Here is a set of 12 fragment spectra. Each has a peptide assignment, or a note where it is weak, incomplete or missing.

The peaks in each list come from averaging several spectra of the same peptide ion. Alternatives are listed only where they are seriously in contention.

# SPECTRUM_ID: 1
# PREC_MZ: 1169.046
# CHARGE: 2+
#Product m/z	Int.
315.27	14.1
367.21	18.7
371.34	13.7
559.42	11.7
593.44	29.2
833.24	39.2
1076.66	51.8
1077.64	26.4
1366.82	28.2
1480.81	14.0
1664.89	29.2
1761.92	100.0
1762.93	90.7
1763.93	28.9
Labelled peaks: [(1761.92, "y17"), (1762.93, "y17+i"), (1076.66, "y10"), (833.24, "y16²⁺"), (593.44, "y5"), (1664.89, "y16"), (1077.64, "y10+i"), (1480.81, "y14")]
Interpretation: SSSSVGAPPSDSSDASPVEAFLSR (prob. 60%); or other (prob. 40%)

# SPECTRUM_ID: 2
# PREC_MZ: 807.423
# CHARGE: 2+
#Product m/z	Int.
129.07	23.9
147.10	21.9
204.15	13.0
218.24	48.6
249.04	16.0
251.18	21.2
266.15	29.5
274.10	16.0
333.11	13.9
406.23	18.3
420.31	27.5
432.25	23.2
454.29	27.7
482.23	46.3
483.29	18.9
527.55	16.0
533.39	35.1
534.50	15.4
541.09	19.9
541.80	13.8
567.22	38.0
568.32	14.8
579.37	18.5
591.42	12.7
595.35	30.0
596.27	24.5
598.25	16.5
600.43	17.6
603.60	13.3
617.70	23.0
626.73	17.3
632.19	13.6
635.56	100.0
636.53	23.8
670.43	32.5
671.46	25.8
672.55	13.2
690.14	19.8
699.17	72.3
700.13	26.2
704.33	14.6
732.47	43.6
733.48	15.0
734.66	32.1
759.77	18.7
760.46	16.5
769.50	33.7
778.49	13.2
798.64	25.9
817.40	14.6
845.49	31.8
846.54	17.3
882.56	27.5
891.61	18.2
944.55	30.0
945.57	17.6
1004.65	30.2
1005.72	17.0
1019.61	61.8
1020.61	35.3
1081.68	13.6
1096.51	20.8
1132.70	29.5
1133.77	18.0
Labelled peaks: [(635.56, "y11²⁺"), (699.17, "b13²⁺ or y13²⁺"), (1019.61, "y9"), (218.24, "y2"), (482.23, "b5"), (732.47, "b7"), (567.22, "y10²⁺"), (1020.61, "y9+i"), (533.39, "y5"), (769.50, "y7"), (670.43, "y6"), (734.66, "b14²⁺"), (845.49, "b8"), (595.35, "b6"), (944.55, "b9"), (1132.70, "y10"), (454.29, "a5"), (420.31, "y4"), (882.56, "y8"), (798.64, "precursor-H2O²⁺"), (147.10, "y1"), (483.29, "b5+i"), (1133.77, "y10+i"), (945.57, "b9+i"), (846.54, "b8+i"), (274.10, "b3"), (534.50, "y5+i"), (733.48, "b7+i"), (333.11, "y3"), (1081.68, "b10")]
Interpretation: SEGAHIHIVHLSDAK (prob. 99%)

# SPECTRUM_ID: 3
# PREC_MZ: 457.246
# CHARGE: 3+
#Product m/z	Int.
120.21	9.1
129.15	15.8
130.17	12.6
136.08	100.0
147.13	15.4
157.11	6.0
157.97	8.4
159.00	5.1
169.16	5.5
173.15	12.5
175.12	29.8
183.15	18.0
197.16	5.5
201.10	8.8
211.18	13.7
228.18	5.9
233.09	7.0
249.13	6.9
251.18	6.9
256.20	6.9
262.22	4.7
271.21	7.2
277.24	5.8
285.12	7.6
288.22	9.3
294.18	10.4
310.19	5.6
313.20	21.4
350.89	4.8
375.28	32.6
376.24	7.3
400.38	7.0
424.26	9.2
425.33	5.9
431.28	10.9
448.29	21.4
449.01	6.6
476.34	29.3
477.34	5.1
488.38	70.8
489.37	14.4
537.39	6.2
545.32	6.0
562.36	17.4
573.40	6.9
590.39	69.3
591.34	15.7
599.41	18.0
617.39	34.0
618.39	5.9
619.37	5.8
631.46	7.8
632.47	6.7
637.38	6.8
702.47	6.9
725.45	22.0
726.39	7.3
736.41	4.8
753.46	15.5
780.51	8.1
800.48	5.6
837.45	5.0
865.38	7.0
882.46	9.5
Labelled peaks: [(136.08, "imm Y"), (488.38, "y4"), (590.39, "b5"), (617.39, "y5"), (375.28, "y3"), (175.12, "y1"), (476.34, "b4"), (313.20, "b3"), (129.15, "a1"), (591.34, "b5+i"), (753.46, "b6"), (489.37, "y4+i"), (882.46, "b7"), (288.22, "y2"), (780.51, "y6"), (376.24, "y3+i"), (271.21, "y2-NH3"), (865.38, "b7-NH3"), (256.20, "b2"), (618.39, "y5+i"), (228.18, "a2"), (477.34, "b4+i"), (736.41, "b6-NH3")]
Interpretation: RVGYNYELSLR (prob. 99%)

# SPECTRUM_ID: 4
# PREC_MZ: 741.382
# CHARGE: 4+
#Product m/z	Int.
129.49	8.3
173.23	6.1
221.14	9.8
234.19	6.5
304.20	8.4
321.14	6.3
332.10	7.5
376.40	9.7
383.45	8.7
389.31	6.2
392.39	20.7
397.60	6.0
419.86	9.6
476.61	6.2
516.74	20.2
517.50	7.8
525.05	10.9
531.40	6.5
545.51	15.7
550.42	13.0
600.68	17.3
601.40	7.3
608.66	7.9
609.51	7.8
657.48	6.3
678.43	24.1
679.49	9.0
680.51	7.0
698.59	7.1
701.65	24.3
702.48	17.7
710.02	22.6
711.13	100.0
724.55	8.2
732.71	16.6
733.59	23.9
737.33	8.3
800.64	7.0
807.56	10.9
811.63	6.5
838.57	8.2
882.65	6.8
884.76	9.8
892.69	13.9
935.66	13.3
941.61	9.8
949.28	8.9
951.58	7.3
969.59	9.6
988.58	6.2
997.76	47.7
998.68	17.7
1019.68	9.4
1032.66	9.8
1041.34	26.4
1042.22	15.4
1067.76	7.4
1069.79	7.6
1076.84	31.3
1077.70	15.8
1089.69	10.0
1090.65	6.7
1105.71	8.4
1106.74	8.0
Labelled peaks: [(997.76, "y20²⁺"), (1076.84, "y22²⁺"), (1041.34, "y21²⁺"), (678.43, "y8"), (392.39, "y4"), (892.69, "y18²⁺"), (550.42, "y6"), (807.56, "y9"), (884.76, "b16²⁺"), (969.59, "b9"), (679.49, "y8+i"), (949.28, "y19²⁺"), (304.20, "y3-NH3"), (737.33, "precursor-H2O⁴⁺"), (1069.79, "b20-H2O²⁺"), (1067.76, "y22-H2O²⁺"), (951.58, "b9-H2O"), (698.59, "b6"), (882.65, "b8"), (811.63, "b7"), (234.19, "y2"), (321.14, "y3"), (988.58, "y20-H2O²⁺")]
Interpretation: RKPTQSIASPLSTRDEISSTEGAGTASSK (prob. 99%)

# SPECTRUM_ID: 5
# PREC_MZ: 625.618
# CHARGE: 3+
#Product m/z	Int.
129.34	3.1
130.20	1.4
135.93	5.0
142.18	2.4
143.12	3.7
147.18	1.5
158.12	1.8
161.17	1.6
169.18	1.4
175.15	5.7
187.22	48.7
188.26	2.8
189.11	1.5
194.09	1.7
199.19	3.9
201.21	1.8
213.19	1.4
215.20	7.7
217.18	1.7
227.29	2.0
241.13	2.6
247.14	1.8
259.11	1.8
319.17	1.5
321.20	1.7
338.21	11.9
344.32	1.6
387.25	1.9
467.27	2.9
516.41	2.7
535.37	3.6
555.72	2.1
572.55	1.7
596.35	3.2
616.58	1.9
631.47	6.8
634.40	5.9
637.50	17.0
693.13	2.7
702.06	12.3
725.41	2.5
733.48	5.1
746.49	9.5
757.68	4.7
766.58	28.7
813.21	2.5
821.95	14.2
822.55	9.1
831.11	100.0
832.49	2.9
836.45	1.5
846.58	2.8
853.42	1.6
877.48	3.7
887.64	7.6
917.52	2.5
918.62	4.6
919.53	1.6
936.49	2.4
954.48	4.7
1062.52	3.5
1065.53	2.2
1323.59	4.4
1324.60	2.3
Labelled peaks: [(831.11, "y12²⁺"), (187.22, "a2"), (766.58, "y11²⁺"), (637.50, "y9²⁺"), (821.95, "y12-H2O²⁺"), (702.06, "y10²⁺"), (338.21, "y2"), (215.20, "b2"), (887.64, "y13²⁺"), (631.47, "b10-H2O²⁺"), (175.15, "y1"), (135.93, "imm Y"), (954.48, "y7"), (596.35, "y4"), (467.27, "y3"), (725.41, "y5"), (936.49, "y7-H2O"), (555.72, "y8²⁺")]
Interpretation: TLEEEYRTQEEEYR (prob. 99%)
Protein: DNA-directed RNA polymerase subunit beta'' (rpoC2, P16025)

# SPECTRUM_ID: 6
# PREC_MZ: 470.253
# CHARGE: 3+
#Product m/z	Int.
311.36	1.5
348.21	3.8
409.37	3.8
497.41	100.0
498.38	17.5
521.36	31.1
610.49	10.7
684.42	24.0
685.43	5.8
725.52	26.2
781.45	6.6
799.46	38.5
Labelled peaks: [(497.41, "b5"), (799.46, "y7"), (521.36, "y5"), (725.52, "b7"), (684.42, "y6"), (498.38, "b5+i"), (610.49, "b6"), (781.45, "y7-H2O"), (685.43, "y6+i"), (409.37, "b4-NH3")]
Interpretation: RIGVAIDYSESAK (prob. 90%)

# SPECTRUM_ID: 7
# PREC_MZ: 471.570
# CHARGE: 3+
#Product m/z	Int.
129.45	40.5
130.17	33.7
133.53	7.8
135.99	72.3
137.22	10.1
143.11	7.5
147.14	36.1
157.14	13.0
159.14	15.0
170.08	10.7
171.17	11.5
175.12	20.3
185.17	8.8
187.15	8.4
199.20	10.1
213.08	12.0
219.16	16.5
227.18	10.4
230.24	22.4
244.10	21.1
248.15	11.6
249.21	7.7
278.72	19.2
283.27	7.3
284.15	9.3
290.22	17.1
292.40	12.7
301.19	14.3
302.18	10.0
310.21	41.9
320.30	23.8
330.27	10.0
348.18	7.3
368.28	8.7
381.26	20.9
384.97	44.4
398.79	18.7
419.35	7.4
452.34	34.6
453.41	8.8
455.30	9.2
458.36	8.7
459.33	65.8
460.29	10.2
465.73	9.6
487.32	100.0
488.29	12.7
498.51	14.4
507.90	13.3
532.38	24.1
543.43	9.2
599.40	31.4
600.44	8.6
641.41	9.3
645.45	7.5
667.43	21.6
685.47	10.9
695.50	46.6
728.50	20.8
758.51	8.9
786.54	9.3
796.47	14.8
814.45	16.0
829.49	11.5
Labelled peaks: [(487.32, "b4"), (135.99, "imm Y"), (459.33, "a4"), (310.21, "y2"), (147.14, "y1"), (452.34, "y4"), (130.17, "y1-NH3"), (599.40, "y5"), (667.43, "b6-H2O"), (244.10, "b4²⁺ or b2"), (381.26, "y3"), (728.50, "y6"), (398.79, "b7-H2O²⁺"), (814.45, "b7"), (159.14, "imm W"), (796.47, "b7-H2O"), (301.19, "b3"), (488.29, "b4+i"), (829.49, "y7"), (685.47, "b6"), (465.73, "precursor-H2O³⁺"), (284.15, "b3-NH3"), (543.43, "b10-H2O²⁺"), (453.41, "y4+i"), (600.44, "y5+i"), (283.27, "b3-H2O")]
Interpretation: SRGWPTEFAAYK (prob. 99%)

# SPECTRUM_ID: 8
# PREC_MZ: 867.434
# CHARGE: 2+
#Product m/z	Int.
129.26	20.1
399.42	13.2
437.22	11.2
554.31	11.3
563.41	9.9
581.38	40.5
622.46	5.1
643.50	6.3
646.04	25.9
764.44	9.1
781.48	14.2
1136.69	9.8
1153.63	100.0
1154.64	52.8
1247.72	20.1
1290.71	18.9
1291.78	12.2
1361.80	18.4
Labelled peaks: [(1153.63, "y10"), (1154.64, "y10+i"), (581.38, "b5"), (646.04, "y11²⁺"), (129.26, "y1-H2O"), (1247.72, "b11"), (1290.71, "y11"), (1361.80, "b12"), (1291.78, "y11+i"), (563.41, "b5-H2O"), (1136.69, "y10-NH3"), (764.44, "a7")]
Interpretation: TGWVHPNLNLDNPEK (prob. 90%)

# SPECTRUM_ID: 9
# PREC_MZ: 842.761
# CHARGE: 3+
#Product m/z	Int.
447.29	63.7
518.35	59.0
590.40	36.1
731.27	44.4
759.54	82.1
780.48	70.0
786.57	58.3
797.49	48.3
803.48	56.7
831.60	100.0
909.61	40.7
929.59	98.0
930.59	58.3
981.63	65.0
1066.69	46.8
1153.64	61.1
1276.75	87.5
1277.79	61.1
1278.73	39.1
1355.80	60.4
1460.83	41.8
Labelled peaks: [(929.59, "y11"), (1276.75, "y14"), (759.54, "y9"), (447.29, "y5"), (1277.79, "y14+i"), (518.35, "y6"), (930.59, "y11+i"), (803.48, "b7"), (1066.69, "y12"), (731.27, "b12²⁺"), (1460.83, "b12"), (590.40, "y13²⁺")]
Interpretation: VAHPWPDHFYPLHVALGAAGDGAK (prob. 90%)

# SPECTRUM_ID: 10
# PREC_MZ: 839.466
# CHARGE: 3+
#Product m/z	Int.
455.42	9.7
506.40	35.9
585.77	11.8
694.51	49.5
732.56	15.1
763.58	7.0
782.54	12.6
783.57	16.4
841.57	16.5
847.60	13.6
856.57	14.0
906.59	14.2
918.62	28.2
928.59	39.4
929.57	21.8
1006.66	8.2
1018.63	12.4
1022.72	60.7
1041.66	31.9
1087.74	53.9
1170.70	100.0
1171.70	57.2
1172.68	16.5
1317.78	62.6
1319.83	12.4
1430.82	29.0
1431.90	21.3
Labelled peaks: [(1170.70, "b10"), (1317.78, "b11"), (1171.70, "b10+i"), (928.59, "b8"), (506.40, "y4"), (1041.66, "b9"), (1430.82, "b12"), (918.62, "y8"), (929.57, "b8+i"), (1431.90, "b12+i"), (732.56, "y6"), (847.60, "y7"), (782.54, "b7-H2O"), (1018.63, "y18-H2O²⁺"), (585.77, "b10²⁺")]
Interpretation: TVVYVTHQIEFLPAADLILVM[Oxidation]K (prob. 90%)

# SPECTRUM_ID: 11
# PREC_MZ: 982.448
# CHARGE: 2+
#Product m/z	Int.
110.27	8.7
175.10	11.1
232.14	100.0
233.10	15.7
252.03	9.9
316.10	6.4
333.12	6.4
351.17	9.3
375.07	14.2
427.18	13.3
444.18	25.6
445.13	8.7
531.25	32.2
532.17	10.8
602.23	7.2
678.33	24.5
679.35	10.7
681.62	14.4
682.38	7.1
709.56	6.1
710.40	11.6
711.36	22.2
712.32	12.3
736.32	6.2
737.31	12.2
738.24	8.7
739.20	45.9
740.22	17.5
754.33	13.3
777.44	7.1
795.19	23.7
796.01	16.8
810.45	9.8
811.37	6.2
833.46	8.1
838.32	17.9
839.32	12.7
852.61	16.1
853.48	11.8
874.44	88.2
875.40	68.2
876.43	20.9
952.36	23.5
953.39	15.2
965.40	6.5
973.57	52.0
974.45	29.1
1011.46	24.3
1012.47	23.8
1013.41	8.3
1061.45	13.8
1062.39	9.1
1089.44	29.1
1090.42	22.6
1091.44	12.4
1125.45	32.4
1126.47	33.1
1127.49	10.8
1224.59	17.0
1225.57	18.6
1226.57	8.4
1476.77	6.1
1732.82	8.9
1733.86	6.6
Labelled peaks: [(232.14, "y2"), (874.44, "y8"), (973.57, "precursor-H2O²⁺"), (739.20, "b8"), (1126.47, "y10"), (531.25, "y5"), (444.18, "y4"), (678.33, "y6"), (1011.46, "y9"), (711.36, "a8"), (1225.57, "y11"), (838.32, "b9"), (740.22, "b8+i"), (953.39, "b10"), (375.07, "b4"), (427.18, "y4-NH3"), (710.40, "y13²⁺"), (175.10, "y1"), (532.17, "y5+i"), (1127.49, "y10+i"), (679.35, "y6+i"), (1732.82, "b17"), (445.13, "y4+i"), (1226.57, "y11+i"), (602.23, "b7"), (777.44, "y7"), (1733.86, "b17+i"), (1476.77, "y14")]
Interpretation: SGDDLGGHVN[Deamidated]HPVFSPDGR (prob. 99%)

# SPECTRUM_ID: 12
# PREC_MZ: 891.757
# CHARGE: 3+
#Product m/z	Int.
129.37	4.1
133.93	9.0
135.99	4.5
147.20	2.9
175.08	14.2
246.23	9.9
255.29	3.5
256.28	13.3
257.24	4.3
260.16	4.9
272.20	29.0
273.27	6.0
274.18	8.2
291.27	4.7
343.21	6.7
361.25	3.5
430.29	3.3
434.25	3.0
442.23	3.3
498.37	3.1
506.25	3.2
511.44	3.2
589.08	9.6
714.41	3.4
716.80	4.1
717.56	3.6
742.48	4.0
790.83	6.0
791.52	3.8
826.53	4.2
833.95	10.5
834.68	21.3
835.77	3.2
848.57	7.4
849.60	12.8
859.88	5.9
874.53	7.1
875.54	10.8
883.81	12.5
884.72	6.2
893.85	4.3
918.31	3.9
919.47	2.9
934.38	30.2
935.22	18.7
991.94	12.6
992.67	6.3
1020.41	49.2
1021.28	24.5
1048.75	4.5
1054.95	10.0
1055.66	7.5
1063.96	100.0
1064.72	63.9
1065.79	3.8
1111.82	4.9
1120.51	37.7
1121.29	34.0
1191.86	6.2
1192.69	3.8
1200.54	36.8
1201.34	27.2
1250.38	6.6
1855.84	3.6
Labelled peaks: [(1063.96, "y21²⁺"), (1020.41, "y20²⁺"), (1120.51, "y22²⁺"), (1200.54, "y23²⁺"), (934.38, "y18²⁺"), (272.20, "y2"), (834.68, "y16²⁺"), (175.08, "y1 or b2"), (256.28, "b3-H2O"), (991.94, "y19²⁺"), (883.81, "y17²⁺"), (833.95, "y24³⁺"), (1054.95, "y21-H2O²⁺"), (246.23, "a3"), (589.08, "y11²⁺"), (274.18, "b3"), (790.83, "y15²⁺"), (826.53, "b17²⁺"), (498.37, "y4"), (434.25, "b4"), (147.20, "a2")]
Interpretation: SSVC[Carbamidomethyl]LSGDTVSFN[Deamidated]AAGPSPSPRPEPR (prob. 99%)

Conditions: This one is from Zea mays. The fragmentation method was HCD. Low-resolution MS/MS; allow 0.5 m/z on fragment masses.